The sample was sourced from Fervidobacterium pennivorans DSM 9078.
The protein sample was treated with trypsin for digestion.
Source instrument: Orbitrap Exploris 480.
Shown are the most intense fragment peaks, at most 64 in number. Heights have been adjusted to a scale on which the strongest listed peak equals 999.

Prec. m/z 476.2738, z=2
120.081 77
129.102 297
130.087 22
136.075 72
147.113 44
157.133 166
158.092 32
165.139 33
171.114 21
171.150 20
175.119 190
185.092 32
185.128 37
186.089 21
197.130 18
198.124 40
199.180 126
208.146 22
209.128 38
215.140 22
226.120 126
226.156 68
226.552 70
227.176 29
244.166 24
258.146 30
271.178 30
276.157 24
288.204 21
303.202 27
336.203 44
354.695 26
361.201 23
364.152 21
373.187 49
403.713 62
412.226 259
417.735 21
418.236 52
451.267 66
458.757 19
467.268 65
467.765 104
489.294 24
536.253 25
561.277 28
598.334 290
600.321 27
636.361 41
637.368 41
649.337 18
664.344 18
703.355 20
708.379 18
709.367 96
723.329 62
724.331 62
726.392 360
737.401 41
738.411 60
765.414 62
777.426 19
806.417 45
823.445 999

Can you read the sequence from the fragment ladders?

The precursor ion at m/z 476.2738 carries charge 2+, so its neutral mass is 950.533 Da.

The y series goes from the C-terminus, and its starting value is water plus a proton (19.018):
y1 175.119: +156.101 = R
y2 288.204: +113.085 = L/I
y3 451.267: +163.063 = Y
y4 598.334: +147.067 = F
y5 726.392: +128.058 = Q
y6 823.445: +97.053 = P
From the end of the y ladder to the whole peptide (MH+): 128.10 = K

Take a proton (1.007) as the start and read the b series from the N-terminus:
b2 226.156: +225.149 = tentatively K + P, order unknown
b? 664.344: +438.188 = a stretch that the mass alone does not identify
b? 777.426: +113.082 = L/I
Mass difference, last b ion to MH+ minus H2O: 156.10 = R

The matched peptide is KPQFYIR, calculated mass 950.534 Da. Caveat: nothing in these steps tells L from I.

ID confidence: 99%
Annotation:
- 175.119: y1
- 288.204: y2
- 451.267: y3
- 598.334: y4
- 726.392: y5
- 823.445: y6
- 412.226: y6++
- 226.156: b2
- 664.344: b5
- 777.426: b6
- 158.092: y1-NH3
- 271.178: y2-NH3
- 709.367: y5-NH3
- 806.417: y6-NH3
- 403.713: y6-NH3++
- 208.146: b2-H2O
- 209.128: b2-NH3
- 336.203: b3-H2O
- 467.268: p-H2O++
- 467.765: p-NH3++
- 198.124: PQ-CO internal
- 226.120: PQ internal
- 373.187: PQF internal
- 536.253: PQFY internal
- 649.337: PQFYI internal
- 120.081: imm. F
- 136.075: imm. Y